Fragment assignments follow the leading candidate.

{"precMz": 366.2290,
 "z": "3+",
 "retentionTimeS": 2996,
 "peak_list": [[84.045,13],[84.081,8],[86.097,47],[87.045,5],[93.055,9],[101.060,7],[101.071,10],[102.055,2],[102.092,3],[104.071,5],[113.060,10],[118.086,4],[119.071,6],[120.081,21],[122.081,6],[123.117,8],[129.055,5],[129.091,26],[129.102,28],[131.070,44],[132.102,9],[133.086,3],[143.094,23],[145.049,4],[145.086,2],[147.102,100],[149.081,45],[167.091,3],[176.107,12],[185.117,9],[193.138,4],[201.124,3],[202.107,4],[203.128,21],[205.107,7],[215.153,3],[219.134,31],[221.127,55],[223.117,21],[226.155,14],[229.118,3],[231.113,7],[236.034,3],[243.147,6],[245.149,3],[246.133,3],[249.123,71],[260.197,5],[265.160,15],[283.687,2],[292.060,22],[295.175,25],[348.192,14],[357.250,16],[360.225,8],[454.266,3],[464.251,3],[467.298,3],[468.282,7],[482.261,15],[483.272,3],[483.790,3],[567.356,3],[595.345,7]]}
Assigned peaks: 132.102 (y1), 260.197 (y2), 357.250 (y3), 467.298 (y4-18), 468.282 (y4-17), 482.261 (b4-17), 595.345 (b5-17), 101.071 (a1), 360.225 (prec-18^3), 84.045 (immonium E-18), 84.081 (immonium K-17), 86.097 (immonium L/I), 102.055 (immonium E)
Call: QEKILQPKL (85%)
Molecular formula: C50H89N13O14
Theoretical neutral mass: 1095.6652 Da
Precursor mass error: -0.0 ppm
Bond coverage: 3 of 8
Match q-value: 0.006
From protein: Probable E3 ubiquitin-protein ligase HERC1 (HERC1, Q15751)
Location: 390-398
Organism: Homo sapiens
Neutral mass: 1095.665 Da
Residues whose order the peaks leave open: Q1-Q6

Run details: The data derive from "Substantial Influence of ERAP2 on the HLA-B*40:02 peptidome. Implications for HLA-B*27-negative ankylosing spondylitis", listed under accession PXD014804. organism=Homo sapiens. Proteolytic digestion was not part of the sample preparation. The instrument in this experiment was Q Exactive; ions were fragmented by HCD.